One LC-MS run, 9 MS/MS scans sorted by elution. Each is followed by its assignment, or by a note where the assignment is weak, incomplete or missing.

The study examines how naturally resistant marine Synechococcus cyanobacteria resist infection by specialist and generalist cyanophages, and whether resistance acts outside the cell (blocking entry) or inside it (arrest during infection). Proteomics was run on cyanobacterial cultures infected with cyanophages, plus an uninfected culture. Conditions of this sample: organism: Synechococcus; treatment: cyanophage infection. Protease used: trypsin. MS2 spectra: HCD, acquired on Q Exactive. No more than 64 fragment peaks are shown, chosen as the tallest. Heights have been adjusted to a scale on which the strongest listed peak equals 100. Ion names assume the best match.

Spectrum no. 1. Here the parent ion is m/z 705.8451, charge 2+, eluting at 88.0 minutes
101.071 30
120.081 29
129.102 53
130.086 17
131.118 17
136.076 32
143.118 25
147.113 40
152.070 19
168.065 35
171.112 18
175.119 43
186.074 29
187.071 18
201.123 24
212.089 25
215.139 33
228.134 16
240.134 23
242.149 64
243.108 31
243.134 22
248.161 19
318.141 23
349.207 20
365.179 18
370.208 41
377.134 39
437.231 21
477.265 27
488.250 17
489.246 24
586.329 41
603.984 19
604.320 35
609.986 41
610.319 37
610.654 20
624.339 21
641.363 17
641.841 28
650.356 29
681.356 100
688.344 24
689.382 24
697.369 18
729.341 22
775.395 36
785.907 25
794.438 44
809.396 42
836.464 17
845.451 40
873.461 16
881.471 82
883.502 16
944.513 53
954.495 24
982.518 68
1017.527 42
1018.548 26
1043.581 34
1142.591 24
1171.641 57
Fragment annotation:
681.356  y(7)
881.471  y(9)
982.518  y(10)
129.102  y(1)-H2O
794.438  y(8)
147.113  y(1)
101.071  immonium Q
120.081  immonium F
477.265  y(5)
624.339  y(6)
349.207  y(3)
248.161  y(2)
187.071  b(2)
130.086  y(1)-NH3
Candidate peptides:
#1 AS(fo)NQTSLGFGATTK | 80%
#2 (fo)-ASNQTSLGFGATTK | 5%
Positional isomers that this scan does not fully resolve.

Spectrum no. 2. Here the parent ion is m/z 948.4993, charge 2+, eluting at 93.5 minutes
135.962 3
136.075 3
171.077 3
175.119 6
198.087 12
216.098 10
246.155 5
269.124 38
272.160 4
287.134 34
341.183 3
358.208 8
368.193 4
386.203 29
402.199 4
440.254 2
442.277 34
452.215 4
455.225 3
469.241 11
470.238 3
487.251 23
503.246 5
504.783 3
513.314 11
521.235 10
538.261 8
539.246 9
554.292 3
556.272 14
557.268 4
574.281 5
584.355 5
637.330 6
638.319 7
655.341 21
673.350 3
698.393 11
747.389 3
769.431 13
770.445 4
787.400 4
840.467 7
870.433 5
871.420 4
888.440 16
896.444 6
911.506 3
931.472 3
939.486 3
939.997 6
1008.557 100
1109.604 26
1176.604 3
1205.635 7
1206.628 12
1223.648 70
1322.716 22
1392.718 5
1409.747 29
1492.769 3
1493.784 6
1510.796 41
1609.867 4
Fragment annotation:
1008.557  y(11)
1223.648  y(13)
1510.796  y(16)
269.124  b(3)-H2O
287.134  b(3)
442.277  y(4)
1409.747  y(15)
386.203  b(4)
1109.604  y(12)
487.251  b(5)
1322.716  y(14)
655.341  b(7)-H2O
888.440  b(9)
556.272  b(6)-H2O
769.431  y(8)
1206.628  y(13)-NH3
198.087  b(2)-H2O
698.393  y(7)
513.314  y(5)
469.241  b(5)-H2O
216.098  b(2)
358.208  a(4)
840.467  y(9)
1205.635  y(13)-H2O
175.119  y(1)
246.155  y(2)
870.433  b(9)-H2O
574.281  b(6)
584.355  y(6)
1392.718  y(15)-NH3
1609.867  y(17)
787.400  b(8)
871.420  b(9)-NH3
402.199  int. TSVN
368.193  b(4)-H2O
272.160  int. TAV
911.506  y(10)
341.183  int. TPAA
747.389  y(16)-NH3++
939.486  precursor-H2O++
673.350  b(7)
504.783  y(11)++
Candidate peptides:
#1 (cam)-GTAVTSVNTPAAANAAPVAR | 60%

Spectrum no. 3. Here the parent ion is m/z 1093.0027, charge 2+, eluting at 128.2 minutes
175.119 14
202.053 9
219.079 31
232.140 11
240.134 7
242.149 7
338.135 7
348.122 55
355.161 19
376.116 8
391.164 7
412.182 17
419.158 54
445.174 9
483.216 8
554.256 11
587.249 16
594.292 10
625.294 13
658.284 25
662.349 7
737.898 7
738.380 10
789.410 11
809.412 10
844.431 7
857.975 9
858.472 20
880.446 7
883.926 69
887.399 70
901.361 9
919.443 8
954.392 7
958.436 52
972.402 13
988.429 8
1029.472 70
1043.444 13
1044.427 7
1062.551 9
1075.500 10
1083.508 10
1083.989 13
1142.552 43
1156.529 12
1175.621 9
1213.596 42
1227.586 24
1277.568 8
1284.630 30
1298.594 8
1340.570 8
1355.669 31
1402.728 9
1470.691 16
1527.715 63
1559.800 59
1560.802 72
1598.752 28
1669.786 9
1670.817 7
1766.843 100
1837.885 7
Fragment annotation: none
Candidate peptides: no confident match

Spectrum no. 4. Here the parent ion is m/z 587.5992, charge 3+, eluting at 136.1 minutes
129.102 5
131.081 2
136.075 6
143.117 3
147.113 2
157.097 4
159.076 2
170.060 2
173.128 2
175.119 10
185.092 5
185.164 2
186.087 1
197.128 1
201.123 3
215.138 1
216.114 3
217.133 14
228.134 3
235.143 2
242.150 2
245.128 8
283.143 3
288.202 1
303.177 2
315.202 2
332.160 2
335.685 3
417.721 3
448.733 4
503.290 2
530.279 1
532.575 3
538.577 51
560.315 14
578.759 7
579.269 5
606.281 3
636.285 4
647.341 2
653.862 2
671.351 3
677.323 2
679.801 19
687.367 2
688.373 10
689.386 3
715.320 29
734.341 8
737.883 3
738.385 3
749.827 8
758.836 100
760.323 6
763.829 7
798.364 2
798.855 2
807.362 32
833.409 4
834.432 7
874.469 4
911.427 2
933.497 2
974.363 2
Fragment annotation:
758.836  y(14)++
538.577  y(15)+++
807.362  y(15)++
715.320  y(13)++
679.801  y(12)++
217.133  a(2)
560.315  y(5)
688.373  y(6)
175.119  y(1)
245.128  b(2)
749.827  y(14)-H2O++
185.092  int. PS
157.097  int. PS-CO
636.285  y(11)++
874.469  y(8)
671.351  y(6)-NH3
228.134  int. VQ
335.685  y(6)-H2O++
201.123  int. SI
173.128  int. SI-CO
131.081  int. SA-CO
242.150  int. IQ
798.855  y(15)-NH3++
798.364  y(15)-H2O++
303.177  y(2)
159.076  int. SA
332.160  b(3)
503.290  y(4)
186.087  int. QG
Candidate peptides:
#1 FPSASDMESVQGSIQR + a sodium ion in place of a proton (+21.982 Da) (site open) | 90%

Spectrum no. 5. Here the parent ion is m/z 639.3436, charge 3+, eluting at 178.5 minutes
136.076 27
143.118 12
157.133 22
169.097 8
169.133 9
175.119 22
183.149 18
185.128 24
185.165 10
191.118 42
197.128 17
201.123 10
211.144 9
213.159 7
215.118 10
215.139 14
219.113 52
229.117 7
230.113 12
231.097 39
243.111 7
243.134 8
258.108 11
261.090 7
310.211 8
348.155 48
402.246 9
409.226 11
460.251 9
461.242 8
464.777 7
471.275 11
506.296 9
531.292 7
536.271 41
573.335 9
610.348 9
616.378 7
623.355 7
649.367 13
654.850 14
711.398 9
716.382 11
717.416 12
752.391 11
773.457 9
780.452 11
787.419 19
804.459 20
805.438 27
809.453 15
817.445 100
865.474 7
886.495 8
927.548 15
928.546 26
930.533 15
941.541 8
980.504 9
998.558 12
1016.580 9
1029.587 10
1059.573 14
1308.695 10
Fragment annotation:
175.119  y(1)
804.459  y(7)
230.113  b(2)
402.246  y(3)
616.378  y(5)
Candidate peptides:
#1 TQLQGQVDQLSTTIINR via the M+1 peak | 25%
#2 TQ(deam)LQGQVDQLSTTIINR | 15%
#3 TQLQGQVDQ(deam)LSTTIINR | 10%
#4 TQLQGQ(deam)VDQLSTTIINR | 10%

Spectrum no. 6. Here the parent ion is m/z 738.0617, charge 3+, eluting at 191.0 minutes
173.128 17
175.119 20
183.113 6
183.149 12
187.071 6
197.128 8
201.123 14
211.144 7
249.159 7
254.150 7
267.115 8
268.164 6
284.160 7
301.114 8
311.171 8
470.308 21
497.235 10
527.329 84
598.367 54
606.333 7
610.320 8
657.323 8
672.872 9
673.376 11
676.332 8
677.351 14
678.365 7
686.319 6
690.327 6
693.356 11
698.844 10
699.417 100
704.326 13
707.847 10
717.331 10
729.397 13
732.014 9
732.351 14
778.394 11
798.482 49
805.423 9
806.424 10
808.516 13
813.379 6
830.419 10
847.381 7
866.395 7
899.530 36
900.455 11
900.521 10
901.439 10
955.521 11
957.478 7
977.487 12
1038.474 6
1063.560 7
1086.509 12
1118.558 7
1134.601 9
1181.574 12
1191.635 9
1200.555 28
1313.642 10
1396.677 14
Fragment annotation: none
Candidate peptides: unassigned

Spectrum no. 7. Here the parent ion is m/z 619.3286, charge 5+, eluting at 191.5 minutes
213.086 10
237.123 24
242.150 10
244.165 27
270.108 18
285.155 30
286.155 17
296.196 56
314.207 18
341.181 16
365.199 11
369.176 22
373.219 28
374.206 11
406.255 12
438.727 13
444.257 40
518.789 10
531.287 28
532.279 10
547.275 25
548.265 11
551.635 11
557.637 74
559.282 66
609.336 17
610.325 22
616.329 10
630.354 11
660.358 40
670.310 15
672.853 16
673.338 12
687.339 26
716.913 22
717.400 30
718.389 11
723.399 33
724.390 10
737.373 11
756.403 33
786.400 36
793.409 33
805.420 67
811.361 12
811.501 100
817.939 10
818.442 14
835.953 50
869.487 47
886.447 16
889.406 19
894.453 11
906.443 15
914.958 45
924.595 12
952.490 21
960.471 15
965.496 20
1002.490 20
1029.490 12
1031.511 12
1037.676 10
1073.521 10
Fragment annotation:
559.282  y(5)
914.958  y(16)++
444.257  y(4)
793.409  y(14)++
373.219  y(3)
687.339  y(6)
886.447  y(15)++
670.310  y(6)-NH3
906.443  y(16)-NH3++
Candidate peptides:
#1 AIPVVPPSSTEALGWSFRPSPNLQDAPTR via the M+2 peak | 90%

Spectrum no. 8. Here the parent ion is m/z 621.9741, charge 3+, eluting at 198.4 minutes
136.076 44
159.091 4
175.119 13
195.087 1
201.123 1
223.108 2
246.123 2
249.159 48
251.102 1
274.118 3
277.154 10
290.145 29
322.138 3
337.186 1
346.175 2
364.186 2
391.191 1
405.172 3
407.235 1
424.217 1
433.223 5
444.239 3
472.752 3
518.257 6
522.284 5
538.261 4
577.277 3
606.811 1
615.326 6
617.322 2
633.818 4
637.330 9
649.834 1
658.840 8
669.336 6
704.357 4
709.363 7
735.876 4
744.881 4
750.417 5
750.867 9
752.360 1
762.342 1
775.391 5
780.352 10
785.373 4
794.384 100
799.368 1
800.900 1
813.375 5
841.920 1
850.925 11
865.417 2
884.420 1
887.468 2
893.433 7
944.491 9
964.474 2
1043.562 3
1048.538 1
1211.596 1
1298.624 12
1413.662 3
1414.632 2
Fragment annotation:
794.384  y(15)++
249.159  a(2)
136.076  immonium Y
290.145  y(2)
175.119  y(1)
850.925  y(16)++
277.154  b(2)
750.867  y(14)++
669.336  y(13)++
518.257  y(4)
775.391  y(7)
633.818  y(12)++
704.357  y(6)
785.373  y(15)-H2O++
405.172  y(3)
322.138  int. SYA
577.277  y(11)++
617.322  y(5)
223.108  int. SY-CO
346.175  b(3)-H2O
364.186  b(3)
201.123  int. IS
841.920  y(16)-H2O++
251.102  int. SY
Candidate peptides:
#1 YISYALLAGDASVLDDR with a sodium ion in place of a proton (+21.982 Da); the site is not settled | 90%

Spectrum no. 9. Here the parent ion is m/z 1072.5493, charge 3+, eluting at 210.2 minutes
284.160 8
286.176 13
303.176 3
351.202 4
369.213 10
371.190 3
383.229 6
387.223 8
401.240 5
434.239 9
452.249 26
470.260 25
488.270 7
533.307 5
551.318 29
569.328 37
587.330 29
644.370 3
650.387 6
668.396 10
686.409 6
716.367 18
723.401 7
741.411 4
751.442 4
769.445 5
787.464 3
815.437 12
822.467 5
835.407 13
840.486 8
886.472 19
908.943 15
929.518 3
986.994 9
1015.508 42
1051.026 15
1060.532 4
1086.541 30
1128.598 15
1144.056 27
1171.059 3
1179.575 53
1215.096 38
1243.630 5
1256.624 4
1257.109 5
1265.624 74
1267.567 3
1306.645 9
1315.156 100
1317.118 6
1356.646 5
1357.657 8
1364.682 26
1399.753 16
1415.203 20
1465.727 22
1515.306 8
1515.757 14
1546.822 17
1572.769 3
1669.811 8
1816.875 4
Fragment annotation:
1315.156  b(26)++
1265.624  y(24)++
1179.575  y(22)++
1015.508  y(9)
1215.096  y(23)++
569.328  b(6)-H2O
1086.541  y(20)++
587.330  b(6)
1144.056  y(21)++
1364.682  y(26)++
470.260  b(5)-H2O
1465.727  y(28)++
1415.203  y(27)++
886.472  y(8)
716.367  y(6)
1546.822  b(16)
1399.753  b(15)
1051.026  y(19)++
1128.598  y(10)
908.943  y(16)++
835.407  y(15)++
286.176  b(3)
815.437  y(7)
668.396  b(7)-H2O
369.213  b(4)-H2O
986.994  b(20)++
1306.645  b(26)-NH3++
387.223  b(4)
840.486  b(9)-H2O
1669.811  y(15)
1357.657  y(12)
488.270  b(5)
686.409  b(7)
1257.109  y(24)-NH3++
769.445  b(8)-H2O
401.240  int. VVTT
1816.875  y(16)
1256.624  y(24)-H2O++
1572.769  y(14)
929.518  b(10)
787.464  b(8)
303.176  y(2)
1171.059  y(22)-NH3++
Candidate peptides:
#1 SVVTTVVTAADAAGRFPSQNDLEAVQ(deam)GNIQR | 75%
#2 SVVTTVVTAADAAGRFPSQNDLEAVQGN(deam)IQR | 20%
Positional isomers that this scan does not fully resolve.